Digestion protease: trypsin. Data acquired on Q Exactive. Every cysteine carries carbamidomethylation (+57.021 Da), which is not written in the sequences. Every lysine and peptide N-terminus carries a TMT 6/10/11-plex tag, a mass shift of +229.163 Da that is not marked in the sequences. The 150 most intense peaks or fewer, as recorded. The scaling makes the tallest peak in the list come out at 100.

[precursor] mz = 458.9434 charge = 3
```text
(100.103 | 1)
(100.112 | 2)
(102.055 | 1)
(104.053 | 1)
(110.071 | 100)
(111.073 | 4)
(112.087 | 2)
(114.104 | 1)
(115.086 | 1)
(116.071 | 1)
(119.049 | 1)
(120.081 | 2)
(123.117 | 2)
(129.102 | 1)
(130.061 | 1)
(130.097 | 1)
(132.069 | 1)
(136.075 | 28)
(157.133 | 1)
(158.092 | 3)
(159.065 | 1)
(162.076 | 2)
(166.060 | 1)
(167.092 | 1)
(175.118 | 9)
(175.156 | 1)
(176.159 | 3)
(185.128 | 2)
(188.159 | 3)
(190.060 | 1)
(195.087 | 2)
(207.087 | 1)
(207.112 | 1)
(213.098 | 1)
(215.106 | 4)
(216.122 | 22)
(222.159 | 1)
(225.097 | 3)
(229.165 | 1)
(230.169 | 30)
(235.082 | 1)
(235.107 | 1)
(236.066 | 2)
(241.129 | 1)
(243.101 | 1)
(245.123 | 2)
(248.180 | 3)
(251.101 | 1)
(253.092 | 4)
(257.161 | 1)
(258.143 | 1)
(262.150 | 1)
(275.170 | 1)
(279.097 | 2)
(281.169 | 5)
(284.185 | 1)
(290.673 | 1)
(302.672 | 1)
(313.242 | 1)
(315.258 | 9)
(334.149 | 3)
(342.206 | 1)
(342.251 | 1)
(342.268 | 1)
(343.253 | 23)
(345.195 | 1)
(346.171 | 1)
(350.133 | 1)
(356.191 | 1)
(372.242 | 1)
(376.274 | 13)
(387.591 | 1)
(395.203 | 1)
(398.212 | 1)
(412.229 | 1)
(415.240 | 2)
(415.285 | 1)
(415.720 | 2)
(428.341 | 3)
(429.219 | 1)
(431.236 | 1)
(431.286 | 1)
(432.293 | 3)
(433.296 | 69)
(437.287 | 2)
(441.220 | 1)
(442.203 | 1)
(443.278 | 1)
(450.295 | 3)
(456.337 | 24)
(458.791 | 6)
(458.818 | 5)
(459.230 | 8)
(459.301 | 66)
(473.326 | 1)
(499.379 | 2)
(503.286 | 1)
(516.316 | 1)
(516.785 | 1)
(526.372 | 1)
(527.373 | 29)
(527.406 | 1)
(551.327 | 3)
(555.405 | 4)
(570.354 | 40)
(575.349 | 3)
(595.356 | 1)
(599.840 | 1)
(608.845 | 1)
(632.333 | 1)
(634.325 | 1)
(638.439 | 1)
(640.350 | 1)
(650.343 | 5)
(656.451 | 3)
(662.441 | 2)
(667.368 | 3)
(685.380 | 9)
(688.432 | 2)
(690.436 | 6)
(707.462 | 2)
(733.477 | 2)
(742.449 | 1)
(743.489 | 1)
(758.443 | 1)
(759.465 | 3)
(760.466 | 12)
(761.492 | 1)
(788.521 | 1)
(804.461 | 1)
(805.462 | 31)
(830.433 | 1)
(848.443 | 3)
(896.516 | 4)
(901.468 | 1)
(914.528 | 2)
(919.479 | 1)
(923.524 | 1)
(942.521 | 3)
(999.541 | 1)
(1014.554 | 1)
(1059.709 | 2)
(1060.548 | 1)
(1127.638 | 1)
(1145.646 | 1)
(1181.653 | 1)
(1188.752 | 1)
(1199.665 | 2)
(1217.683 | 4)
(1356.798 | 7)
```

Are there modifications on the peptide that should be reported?
No modifications to list.

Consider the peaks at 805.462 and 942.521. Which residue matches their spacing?
The residue mass of histidine (H) is 137.059, which matches the gap of 137.059.

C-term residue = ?
K, lysine.

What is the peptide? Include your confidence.
* LIAYDHGK, probability 0.99

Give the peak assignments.
110.071 -> Imm-H; 111.073 -> Imm-H+i; 136.075 -> Imm-Y; 157.133 -> int IA-28; 167.092 -> int HG-28; 185.128 -> int IA; 195.087 -> int HG; 207.112 -> int AY-28; 225.097 -> int DH-28; 230.169 -> cleaved tag; 235.107 -> int AY; 251.101 -> int YD-28; 253.092 -> int DH; 279.097 -> int YD; 315.258 -> a1; 343.253 -> b1; 350.133 -> int AYD; 376.274 -> y1; 415.285 -> y2-18; 415.720 -> y5-18(2+); 428.341 -> a2; 433.296 -> y2; 456.337 -> b2; 499.379 -> a3; 516.785 -> y7(2+); 527.373 -> b3; 570.354 -> y3; 662.441 -> a4; 667.368 -> y4-18; 685.380 -> y4; 690.436 -> b4; 805.462 -> b5; 830.433 -> y5-18; 848.443 -> y5; 901.468 -> y6-18; 914.528 -> a6; 919.479 -> y6; 942.521 -> b6; 999.541 -> b7; 1014.554 -> y7-18

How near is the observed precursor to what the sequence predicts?
The m/z should be 458.9430 in theory, so the error is +0.8 ppm.

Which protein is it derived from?
Serine/threonine-protein kinase RIO2 (NEMVEDRAFT_v1g230609, A7SNU4), residues 61 to 68.